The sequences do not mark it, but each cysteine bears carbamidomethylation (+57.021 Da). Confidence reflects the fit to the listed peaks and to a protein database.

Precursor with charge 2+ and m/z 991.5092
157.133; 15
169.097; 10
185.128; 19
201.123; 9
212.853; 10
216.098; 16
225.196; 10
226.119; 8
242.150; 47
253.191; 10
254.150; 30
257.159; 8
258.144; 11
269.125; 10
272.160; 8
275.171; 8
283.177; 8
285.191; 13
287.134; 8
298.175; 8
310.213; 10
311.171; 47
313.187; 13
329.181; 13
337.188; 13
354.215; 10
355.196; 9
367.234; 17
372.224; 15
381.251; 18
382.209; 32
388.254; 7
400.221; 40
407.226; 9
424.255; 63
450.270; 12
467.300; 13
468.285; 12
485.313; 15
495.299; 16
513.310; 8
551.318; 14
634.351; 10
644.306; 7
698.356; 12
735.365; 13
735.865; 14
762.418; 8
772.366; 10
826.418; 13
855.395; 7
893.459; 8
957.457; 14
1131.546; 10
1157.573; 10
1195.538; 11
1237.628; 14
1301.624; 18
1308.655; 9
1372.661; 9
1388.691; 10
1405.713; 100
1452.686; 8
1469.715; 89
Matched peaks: {"275.17": "y2 +QK", "388.25": "y3 +L", "551.32": "y4 +Y", "698.36": "y5 +M[+15.9949]", "826.42": "y6 +Q", "957.46": "y7 +M", "1157.57": "y9 +SL", "1301.62": "y11 +GS", "1372.66": "y12 +A", "1469.72": "y13 +P", "735.37": "y13²⁺", "185.13": "b2 +AL", "242.15": "b3 +G", "313.19": "b4 +A", "400.22": "b5 +S", "513.31": "b6 +L", "257.16": "y2-H2O", "258.14": "y2-NH3", "762.42": "y6-CH4SO", "893.46": "y7-CH4SO", "1237.63": "y11-CH4SO", "1308.66": "y12-CH4SO", "1405.71": "y13-CH4SO", "1452.69": "y13-NH3", "382.21": "b5-H2O", "495.30": "b6-H2O", "157.13": "a2", "285.19": "a4", "372.22": "a5", "216.10": "internal-GAS", "226.12": "internal-PAG", "254.15": "internal-ASL-H2O", "272.16": "internal-ASL", "298.18": "internal-SLP", "329.18": "internal-LGAS", "735.87": "y13²⁺ 13C"}
Match: ALGASLPAGSSLMQM[+15.9949]YLQK
Assignment confidence: very high
Close rivals: none close
Chemical formula: C86H144N22O27S2
Theoretical neutral mass: 1981.0013 Da
Mass error: +1.3 ppm
Explained intensity: 64%
Backbone bonds with an ion: 14 of 18
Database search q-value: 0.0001
Neutral mass: 1981.004 Da

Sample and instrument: Organism of origin: Dreissena polymorpha. The protease here was trypsin. MS/MS acquired on Q Exactive HF.